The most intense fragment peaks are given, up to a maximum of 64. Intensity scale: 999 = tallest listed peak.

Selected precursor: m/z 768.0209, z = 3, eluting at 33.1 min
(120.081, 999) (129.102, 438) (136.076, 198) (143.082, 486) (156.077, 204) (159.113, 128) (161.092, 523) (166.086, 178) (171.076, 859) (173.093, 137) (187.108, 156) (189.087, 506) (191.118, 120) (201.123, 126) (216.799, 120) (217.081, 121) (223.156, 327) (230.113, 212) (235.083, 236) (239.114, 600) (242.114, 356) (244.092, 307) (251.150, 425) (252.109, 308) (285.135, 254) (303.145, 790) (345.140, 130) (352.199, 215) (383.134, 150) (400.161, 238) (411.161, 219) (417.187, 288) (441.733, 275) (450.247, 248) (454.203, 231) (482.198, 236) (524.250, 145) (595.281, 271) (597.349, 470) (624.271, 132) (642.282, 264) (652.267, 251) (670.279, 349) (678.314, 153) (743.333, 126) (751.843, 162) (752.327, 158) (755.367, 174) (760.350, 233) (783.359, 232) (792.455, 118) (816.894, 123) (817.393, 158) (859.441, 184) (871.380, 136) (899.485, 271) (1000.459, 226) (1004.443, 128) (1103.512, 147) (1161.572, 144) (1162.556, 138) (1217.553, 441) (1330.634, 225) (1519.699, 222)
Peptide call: STAGDTHLGGEDFDNRLVNHF
How sure: 0.90
Runners-up: nothing close
Modifications: none; Measured neutral mass: 2301.041 Da
Identified fragments: 166.086 = y1; 303.145 = y2; 417.187 = y3; 899.485 = y7; 450.247 = y7++; 1161.572 = y9; 1519.699 = y13; 760.350 = y13++; 816.894 = y14++; 189.087 = b2; 670.279 = b7; 783.359 = b8; 1000.459 = b19++; 285.135 = y2-H2O; 400.161 = y3-NH3; 441.733 = y7-NH3++; 751.843 = y13-NH3++; 171.076 = b2-H2O; 242.114 = b3-H2O; 652.267 = b7-H2O; 161.092 = a2; 642.282 = a7; 755.367 = a8; 173.093 = int(TA); 217.081 = int(DT); 223.156 = int(HL-CO); 230.113 = int(TAG); 239.114 = int(TH); 244.092 = int(AGD); 251.150 = int(HL); 252.109 = int(NH); 345.140 = int(TAGD); 352.199 = int(THL); 411.161 = int(GDTH); 120.081 = imm. F; 817.393 = y14++ M+1

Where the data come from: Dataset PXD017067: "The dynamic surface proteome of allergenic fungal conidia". Recorded for this sample: organism: Alternaria alternata; material: resting conidia. Proteins were cut into peptides with trypsin. Instrument for these spectra: Q Exactive.